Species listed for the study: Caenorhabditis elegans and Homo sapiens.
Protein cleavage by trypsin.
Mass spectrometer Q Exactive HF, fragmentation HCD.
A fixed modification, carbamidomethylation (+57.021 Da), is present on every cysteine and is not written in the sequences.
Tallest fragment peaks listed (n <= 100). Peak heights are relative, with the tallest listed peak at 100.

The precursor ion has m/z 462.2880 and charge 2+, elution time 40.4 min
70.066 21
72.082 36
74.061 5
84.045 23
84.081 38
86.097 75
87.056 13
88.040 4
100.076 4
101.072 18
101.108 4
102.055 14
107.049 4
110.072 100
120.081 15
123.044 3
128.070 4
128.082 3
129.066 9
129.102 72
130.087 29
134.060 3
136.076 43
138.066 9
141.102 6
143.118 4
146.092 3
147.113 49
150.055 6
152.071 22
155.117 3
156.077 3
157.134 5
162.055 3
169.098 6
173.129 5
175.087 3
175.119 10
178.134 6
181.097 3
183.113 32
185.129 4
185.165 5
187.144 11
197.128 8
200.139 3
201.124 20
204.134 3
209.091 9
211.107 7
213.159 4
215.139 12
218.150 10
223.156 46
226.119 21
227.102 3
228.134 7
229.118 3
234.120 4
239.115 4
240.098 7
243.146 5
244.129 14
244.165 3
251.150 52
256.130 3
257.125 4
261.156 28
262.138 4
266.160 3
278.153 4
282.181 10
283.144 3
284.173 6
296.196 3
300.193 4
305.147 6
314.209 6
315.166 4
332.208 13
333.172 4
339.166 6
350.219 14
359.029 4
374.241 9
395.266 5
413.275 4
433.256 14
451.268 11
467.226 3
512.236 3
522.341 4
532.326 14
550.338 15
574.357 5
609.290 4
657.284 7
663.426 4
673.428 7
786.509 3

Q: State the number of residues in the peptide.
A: 8 residues in total.

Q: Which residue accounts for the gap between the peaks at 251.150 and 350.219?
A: They sit 99.069 apart, and that matches valine (V) (residue mass 99.068).

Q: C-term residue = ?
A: K (lysine).

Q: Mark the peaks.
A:
147.113	y1 +K
261.156	y2 +N
374.241	y3 +I
574.357	y5 +TV
673.428	y6 +V
786.509	y7 +L
251.150	b2 +HL
350.219	b3 +V
451.268	b4 +T
550.338	b5 +V
663.426	b6 +I
129.102	y1-H2O
130.087	y1-NH3
243.146	y2-H2O
244.129	y2-NH3
433.256	b4-H2O
532.326	b5-H2O
223.156	a2
522.341	a5
173.129	int. VT-CO
183.113	int. VT-H2O
185.165	int. LV-CO
200.139	int. IN-CO
201.124	int. VT
213.159	int. LV
228.134	int. IN
282.181	int. VTV-H2O
296.196	int. LVT-H2O
300.193	int. VTV
314.209	int. LVT
413.275	int. LVTV
72.082	imm. V
74.061	imm. T
84.081	imm. K-NH3
86.097	imm. L/I
87.056	imm. N
101.108	imm. K
110.072	imm. H

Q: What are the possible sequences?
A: {"HLVTVINK": 0.99}

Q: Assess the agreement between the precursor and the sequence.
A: theoretical_mz=462.2873; error=+1.6 ppm.

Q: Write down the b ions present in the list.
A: b2, b3, b4, b5 and b6.

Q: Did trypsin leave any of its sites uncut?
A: It has none.